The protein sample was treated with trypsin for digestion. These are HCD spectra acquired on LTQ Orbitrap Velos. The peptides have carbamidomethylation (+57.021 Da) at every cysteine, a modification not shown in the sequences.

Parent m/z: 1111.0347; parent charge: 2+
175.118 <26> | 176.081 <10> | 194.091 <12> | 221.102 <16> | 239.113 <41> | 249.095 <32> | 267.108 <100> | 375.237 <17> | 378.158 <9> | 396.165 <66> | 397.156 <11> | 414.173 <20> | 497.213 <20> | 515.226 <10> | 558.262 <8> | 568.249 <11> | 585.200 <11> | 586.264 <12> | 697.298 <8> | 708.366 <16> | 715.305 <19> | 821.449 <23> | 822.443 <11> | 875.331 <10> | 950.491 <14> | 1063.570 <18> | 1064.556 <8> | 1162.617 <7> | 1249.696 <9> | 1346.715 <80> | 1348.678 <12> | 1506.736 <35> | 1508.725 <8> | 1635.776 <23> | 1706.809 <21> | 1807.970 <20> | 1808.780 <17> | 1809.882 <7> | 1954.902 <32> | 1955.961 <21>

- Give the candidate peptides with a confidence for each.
  HEFTAECPSVLELGFETVR
How sure: confident

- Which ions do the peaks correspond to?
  {"y1": 175.12, "a2": 239.11, "b2-H2O": 249.10, "b2": 267.11, "y3": 375.24, "b3-H2O": 396.17, "b3": 414.17, "b4-H2O": 497.21, "b4": 515.23, "a5": 558.26, "b5-H2O": 568.25, "b5": 586.26, "b6-H2O": 697.30, "y6": 708.37, "b6": 715.31, "y7": 821.45, "b7": 875.33, "y8": 950.49, "y9": 1063.57, "y11": 1249.70, "y12": 1346.72, "y13": 1506.74, "y14": 1635.78, "y15": 1706.81}

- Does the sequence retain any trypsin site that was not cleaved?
  No, none.